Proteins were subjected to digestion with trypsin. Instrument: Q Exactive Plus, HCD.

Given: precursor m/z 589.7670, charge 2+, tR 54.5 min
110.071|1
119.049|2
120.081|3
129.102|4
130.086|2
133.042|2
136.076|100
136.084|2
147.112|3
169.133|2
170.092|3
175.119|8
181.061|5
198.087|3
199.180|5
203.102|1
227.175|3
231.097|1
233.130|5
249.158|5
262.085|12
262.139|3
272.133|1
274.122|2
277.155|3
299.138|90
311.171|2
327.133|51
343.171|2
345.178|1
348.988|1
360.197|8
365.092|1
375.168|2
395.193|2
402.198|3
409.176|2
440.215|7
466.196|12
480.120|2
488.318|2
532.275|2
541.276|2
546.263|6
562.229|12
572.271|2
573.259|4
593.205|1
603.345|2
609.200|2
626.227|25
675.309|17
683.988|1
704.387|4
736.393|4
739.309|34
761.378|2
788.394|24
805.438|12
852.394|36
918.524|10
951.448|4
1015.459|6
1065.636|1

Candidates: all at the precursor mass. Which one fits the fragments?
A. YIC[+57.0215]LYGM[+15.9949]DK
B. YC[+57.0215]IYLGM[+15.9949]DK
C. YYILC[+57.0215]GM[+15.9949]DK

C, sequence YYILC[+57.0215]GM[+15.9949]DK. Counting the matched b and y ions gives 6 for A, 5 for B and 10 for C.

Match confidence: 99%
Assigned peaks: 147.112 y1 | 262.139 y2 | 409.176 y3 | 466.196 y4 | 626.227 y5 | 739.309 y6 | 852.394 y7 | 1015.459 y8 | 327.133 b2 | 440.215 b3 | 129.102 y1-H2O | 130.086 y1-NH3 | 345.178 y3-CH4SO | 402.198 y4-CH4SO | 562.229 y5-CH4SO | 609.200 y5-NH3 | 675.309 y6-CH4SO | 788.394 y7-CH4SO | 299.138 a2 | 199.180 int. IL-CO | 227.175 int. IL | 249.158 int. YI-CO | 274.122 int. LC[+57.0215] | 277.155 int. YI | 365.092 int. C[+57.0215]GM[+15.9949] | 480.120 int. C[+57.0215]GM[+15.9949]D | 133.042 imm. C(cam) | 136.076 imm. Y
Another precursor seems to contribute: NM[+15.9949]LTTDLVTR (2+, m/z 590.30): 175.119 y1 | 262.085 b2 | 375.168 b3 | 488.318 y4 | 603.345 y5 | 805.438 y7 | 918.524 y8